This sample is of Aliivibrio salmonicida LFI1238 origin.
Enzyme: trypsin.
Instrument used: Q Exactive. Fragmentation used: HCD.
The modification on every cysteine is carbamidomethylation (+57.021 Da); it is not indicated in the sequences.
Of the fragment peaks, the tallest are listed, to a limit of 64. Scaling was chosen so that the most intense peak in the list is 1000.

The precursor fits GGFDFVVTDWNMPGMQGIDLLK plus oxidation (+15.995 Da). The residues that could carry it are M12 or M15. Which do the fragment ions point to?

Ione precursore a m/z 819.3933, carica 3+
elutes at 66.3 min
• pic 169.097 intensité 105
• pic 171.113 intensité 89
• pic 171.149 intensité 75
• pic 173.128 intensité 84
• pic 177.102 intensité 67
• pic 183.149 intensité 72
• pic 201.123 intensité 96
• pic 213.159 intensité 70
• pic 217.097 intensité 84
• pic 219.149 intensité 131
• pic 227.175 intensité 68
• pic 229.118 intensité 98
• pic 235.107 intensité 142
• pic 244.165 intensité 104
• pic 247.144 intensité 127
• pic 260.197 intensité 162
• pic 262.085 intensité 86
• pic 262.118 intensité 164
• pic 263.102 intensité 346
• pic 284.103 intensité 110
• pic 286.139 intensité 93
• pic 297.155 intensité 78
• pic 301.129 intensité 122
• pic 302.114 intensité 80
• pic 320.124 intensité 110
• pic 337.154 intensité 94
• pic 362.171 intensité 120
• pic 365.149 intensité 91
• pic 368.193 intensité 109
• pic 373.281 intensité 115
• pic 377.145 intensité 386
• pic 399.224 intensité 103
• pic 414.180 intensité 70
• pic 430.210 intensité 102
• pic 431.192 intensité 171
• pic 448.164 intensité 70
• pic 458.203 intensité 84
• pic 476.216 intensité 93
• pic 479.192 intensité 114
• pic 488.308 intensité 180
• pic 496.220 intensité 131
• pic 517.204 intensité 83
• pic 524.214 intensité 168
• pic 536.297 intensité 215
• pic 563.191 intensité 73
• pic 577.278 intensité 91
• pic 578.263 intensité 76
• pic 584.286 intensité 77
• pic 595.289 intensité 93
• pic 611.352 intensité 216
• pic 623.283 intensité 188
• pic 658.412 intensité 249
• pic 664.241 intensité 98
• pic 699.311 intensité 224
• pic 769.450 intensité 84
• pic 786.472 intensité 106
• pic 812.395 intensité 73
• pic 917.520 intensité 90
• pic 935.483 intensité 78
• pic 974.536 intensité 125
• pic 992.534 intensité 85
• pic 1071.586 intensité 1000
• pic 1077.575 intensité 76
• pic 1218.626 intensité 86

Agreement with y(10)^2 at 536.297, y(9) at 974.536 and y(10) at 1071.586 is found for M12 but not for M15. M12 is the site: GGFDFVVTDWNM[Oxidation]PGMQGIDLLK.

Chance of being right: 0.99
Matched peaks:
1071.586  y(10)
377.145  b(4)
658.412  y(6)
536.297  y(10)^2
623.283  b(6)
488.308  y(4)
524.214  b(5)
262.118  b(3)
260.197  y(2)
496.220  a(5)
974.536  y(9)
362.171  DFV internal
373.281  y(3)
320.124  GFD internal
786.472  y(7)
399.224  GIDL internal
430.210  MQGI internal
595.289  a(6)
286.139  GID internal
917.520  y(8)
1218.626  y(11)
769.450  y(7)-17
517.204  TDWN internal
584.286  PGMQGI internal
563.191  DWNM[Oxidation] internal
414.180  PGMQ internal
448.164  WNM[Oxidation] internal